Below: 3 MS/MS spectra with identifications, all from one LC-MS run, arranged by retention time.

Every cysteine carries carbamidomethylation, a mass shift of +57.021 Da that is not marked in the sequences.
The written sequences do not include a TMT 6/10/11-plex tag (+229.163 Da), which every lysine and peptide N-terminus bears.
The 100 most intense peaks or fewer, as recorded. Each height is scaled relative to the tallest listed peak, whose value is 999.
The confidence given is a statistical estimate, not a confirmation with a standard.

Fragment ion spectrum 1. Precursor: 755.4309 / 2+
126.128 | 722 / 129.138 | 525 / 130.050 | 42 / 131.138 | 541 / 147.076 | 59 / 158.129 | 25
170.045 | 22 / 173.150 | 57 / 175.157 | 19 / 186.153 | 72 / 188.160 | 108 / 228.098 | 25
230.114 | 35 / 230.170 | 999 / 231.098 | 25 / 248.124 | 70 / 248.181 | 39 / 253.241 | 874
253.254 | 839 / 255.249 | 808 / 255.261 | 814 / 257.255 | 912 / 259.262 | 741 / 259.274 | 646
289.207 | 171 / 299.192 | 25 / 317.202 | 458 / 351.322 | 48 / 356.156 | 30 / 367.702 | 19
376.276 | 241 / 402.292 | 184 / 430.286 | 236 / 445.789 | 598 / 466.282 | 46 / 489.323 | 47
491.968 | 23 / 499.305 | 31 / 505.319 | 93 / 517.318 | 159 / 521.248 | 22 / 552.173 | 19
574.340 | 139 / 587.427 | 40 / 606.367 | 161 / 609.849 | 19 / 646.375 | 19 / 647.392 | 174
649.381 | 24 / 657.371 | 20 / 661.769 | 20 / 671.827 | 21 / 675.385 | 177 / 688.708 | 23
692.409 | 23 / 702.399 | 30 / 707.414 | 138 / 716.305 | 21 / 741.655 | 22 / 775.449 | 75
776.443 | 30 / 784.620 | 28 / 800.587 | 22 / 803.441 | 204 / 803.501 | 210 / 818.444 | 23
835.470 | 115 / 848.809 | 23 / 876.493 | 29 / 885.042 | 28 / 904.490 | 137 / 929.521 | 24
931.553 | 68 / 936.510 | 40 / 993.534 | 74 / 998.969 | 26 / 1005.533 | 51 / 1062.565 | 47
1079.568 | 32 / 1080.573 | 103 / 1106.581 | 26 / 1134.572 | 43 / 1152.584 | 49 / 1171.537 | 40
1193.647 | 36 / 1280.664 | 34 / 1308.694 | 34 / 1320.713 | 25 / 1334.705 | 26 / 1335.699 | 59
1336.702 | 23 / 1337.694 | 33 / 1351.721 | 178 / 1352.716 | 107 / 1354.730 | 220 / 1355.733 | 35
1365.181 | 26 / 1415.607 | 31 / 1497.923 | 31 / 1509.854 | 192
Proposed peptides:
* SISGTQTTEK, probability 99%
Ions assigned: 376.276 -> y1; 505.319 -> y2; 606.367 -> y3; 707.414 -> y4; 835.470 -> y5; 936.510 -> y6; 993.534 -> y7; 1080.573 -> y8; 1193.647 -> y9; 317.202 -> b1; 430.286 -> b2; 517.318 -> b3; 574.340 -> b4; 675.385 -> b5; 803.441 -> b6; 904.490 -> b7; 1005.533 -> b8; 1134.572 -> b9; 818.444 -> y5-NH3; 1062.565 -> y8-H2O; 499.305 -> b3-H2O; 657.371 -> b5-H2O; 289.207 -> a1; 402.292 -> a2; 489.323 -> a3; 647.392 -> a5; 775.449 -> a6; 876.493 -> a7; 1106.581 -> a9; 1509.854 -> precursor; 230.170 -> cleaved tag; 126.128 -> reporter; 129.138 -> reporter; 131.138 -> reporter

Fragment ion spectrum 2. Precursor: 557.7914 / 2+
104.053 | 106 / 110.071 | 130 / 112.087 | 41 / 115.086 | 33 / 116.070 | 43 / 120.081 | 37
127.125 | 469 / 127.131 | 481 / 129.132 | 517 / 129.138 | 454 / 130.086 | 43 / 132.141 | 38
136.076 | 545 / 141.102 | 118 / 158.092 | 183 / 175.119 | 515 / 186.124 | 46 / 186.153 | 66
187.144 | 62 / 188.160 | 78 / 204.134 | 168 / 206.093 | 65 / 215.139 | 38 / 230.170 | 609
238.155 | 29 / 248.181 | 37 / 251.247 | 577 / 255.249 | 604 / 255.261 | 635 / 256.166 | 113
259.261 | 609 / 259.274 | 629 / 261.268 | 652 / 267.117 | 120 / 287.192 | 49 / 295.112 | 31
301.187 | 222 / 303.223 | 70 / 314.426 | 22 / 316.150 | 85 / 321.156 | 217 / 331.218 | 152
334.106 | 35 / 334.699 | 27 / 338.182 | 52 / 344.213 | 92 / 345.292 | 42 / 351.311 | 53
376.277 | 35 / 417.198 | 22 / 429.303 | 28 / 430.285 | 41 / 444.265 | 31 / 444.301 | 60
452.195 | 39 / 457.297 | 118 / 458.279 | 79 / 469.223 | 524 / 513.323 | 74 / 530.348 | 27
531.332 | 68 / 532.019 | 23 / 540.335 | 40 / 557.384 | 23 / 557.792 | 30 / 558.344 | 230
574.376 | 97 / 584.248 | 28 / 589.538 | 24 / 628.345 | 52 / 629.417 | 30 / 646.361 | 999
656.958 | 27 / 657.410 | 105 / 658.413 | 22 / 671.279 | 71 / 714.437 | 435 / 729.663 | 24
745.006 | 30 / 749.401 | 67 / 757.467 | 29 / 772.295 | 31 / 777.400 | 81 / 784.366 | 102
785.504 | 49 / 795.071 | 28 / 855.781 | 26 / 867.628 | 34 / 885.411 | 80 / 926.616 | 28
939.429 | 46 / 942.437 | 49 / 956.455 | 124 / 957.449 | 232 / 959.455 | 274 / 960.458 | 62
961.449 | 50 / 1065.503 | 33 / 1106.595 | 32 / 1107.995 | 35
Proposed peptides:
* TISDMYR, probability 99%
Ions assigned: 175.119 -> y1; 338.182 -> y2; 469.223 -> y3; 584.248 -> y4; 671.279 -> y5; 784.366 -> y6; 331.218 -> b1; 444.301 -> b2; 531.332 -> b3; 646.361 -> b4; 777.400 -> b5; 158.092 -> y1-NH3; 321.156 -> y2-NH3; 452.195 -> y3-NH3; 513.323 -> b3-H2O; 628.345 -> b4-H2O; 303.223 -> a1; 749.401 -> a5; 557.792 -> precursor++; 316.150 -> internal ISD; 334.106 -> internal SDM; 104.053 -> imm(M); 112.087 -> imm(R-NH3); 136.076 -> imm(Y); 230.170 -> cleaved tag; 127.125 -> reporter; 127.131 -> reporter; 129.132 -> reporter; 129.138 -> reporter

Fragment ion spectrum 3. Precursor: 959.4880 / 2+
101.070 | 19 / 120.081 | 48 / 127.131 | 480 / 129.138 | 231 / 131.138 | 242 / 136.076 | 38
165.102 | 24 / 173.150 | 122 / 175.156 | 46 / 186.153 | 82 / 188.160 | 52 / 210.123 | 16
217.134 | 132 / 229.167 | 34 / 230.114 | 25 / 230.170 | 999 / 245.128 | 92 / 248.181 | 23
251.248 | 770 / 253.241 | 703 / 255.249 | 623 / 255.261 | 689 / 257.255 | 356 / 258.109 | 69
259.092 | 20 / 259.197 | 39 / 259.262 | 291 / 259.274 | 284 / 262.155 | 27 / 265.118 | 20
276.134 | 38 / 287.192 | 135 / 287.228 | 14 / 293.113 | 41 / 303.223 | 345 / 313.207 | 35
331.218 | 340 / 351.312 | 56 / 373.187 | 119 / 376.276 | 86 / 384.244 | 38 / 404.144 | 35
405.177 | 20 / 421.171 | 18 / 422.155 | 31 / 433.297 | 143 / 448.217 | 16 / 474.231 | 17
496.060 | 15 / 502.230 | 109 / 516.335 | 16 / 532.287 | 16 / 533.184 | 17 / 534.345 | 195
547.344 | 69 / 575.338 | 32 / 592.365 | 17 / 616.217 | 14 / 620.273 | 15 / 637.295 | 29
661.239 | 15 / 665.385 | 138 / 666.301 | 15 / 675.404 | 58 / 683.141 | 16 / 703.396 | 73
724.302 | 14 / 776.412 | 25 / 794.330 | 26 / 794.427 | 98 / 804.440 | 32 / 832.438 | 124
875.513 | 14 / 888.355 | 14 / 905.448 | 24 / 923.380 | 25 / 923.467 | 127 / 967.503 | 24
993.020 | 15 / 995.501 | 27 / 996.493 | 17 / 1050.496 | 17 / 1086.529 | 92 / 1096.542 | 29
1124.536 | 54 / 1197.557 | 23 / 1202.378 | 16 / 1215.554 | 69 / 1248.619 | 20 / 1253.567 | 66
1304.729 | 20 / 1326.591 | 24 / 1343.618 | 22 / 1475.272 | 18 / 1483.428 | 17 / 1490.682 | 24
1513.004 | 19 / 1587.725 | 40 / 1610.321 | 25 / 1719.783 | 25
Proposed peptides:
* TPFQEYEEMTGK, probability 99%
Ions assigned: 376.276 -> y1; 433.297 -> y2; 534.345 -> y3; 665.385 -> y4; 794.427 -> y5; 923.467 -> y6; 1086.529 -> y7; 1343.618 -> y9; 1490.682 -> y10; 331.218 -> b1; 575.338 -> b3; 703.396 -> b4; 832.438 -> b5; 995.501 -> b6; 1124.536 -> b7; 1253.567 -> b8; 516.335 -> y3-H2O; 776.412 -> y5-H2O; 905.448 -> y6-H2O; 1197.557 -> y8-H2O; 1326.591 -> y9-NH3; 303.223 -> a1; 547.344 -> a3; 675.404 -> a4; 804.440 -> a5; 967.503 -> a6; 1096.542 -> a7; 373.187 -> internal PFQ; 404.144 -> internal EYE-H2O; 405.177 -> internal FQE; 421.171 -> internal QEY; 422.155 -> internal EYE; 502.230 -> internal PFQE; 794.330 -> internal PFQEYE; 101.070 -> imm(Q); 120.081 -> imm(F); 136.076 -> imm(Y); 230.170 -> cleaved tag; 127.131 -> reporter; 129.138 -> reporter; 131.138 -> reporter

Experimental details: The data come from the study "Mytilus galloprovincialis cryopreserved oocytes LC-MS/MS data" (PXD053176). The biological material was derived from Mytilus galloprovincialis. The study tests how two cryoprotectants, dimethyl sulfoxide and ethylene glycol, affect Mediterranean mussel oocytes, either alone with flash freezing or followed by monitored slow freezing, against seawater controls. Oocytes from four females were split into five treatments. The 20 samples were TMT-labelled and pooled, so each run holds a mix of conditions. Conditions of this sample: material: oocytes; multiplexed conditions: seawater control, DMSO 1.5 M, ethylene glycol 1.5 M, each cryoprotectant with flash freezing or monitored slow freezing; fraction: 4. Proteins were subjected to digestion with trypsin. Instrument = LTQ Orbitrap Elite.